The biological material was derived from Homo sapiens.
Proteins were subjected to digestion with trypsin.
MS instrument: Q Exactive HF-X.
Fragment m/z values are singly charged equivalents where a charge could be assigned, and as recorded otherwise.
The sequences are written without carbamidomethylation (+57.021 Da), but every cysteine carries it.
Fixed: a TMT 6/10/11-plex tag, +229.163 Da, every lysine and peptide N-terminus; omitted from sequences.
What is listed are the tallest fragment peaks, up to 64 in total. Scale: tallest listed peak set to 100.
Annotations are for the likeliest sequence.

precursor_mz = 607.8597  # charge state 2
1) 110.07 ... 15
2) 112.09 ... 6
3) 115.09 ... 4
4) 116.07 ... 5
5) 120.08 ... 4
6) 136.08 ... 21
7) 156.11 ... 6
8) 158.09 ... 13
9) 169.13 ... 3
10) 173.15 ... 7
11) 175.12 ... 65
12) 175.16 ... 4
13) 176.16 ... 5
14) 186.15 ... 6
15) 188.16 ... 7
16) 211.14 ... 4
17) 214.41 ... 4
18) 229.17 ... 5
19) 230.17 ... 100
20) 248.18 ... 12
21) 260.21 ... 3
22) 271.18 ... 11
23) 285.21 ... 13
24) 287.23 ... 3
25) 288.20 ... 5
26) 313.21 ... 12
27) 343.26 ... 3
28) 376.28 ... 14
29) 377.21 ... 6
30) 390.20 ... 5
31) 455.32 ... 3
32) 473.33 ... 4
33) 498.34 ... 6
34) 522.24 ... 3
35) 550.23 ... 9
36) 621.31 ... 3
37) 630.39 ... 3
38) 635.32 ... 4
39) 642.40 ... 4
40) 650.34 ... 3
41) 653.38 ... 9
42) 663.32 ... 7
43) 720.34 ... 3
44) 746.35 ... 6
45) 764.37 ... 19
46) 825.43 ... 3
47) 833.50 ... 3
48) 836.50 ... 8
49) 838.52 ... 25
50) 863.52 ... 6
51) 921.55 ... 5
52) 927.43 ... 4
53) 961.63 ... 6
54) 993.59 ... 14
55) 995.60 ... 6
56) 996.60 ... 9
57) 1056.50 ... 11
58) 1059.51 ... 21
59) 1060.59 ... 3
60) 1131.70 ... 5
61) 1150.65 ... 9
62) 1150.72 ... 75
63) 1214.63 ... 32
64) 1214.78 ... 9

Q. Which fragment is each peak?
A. 175.12 y1; 288.20 y2; 498.34 y4; 642.40 y6; 838.52 y8; 377.21 b1; 158.09 y1-NH3; 271.18 y2-NH3; 653.38 b5-CH4SO; 863.52 b7-CH4SO; 112.09 immonium R-NH3; 230.17 tag ion

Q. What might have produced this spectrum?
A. M[Oxidation]PVGSPLLR (0.99)

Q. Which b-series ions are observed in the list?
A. b1.

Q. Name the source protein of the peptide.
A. Large ribosomal subunit protein mL66 (MRPS18A, Q9NVS2), residues 174 to 182.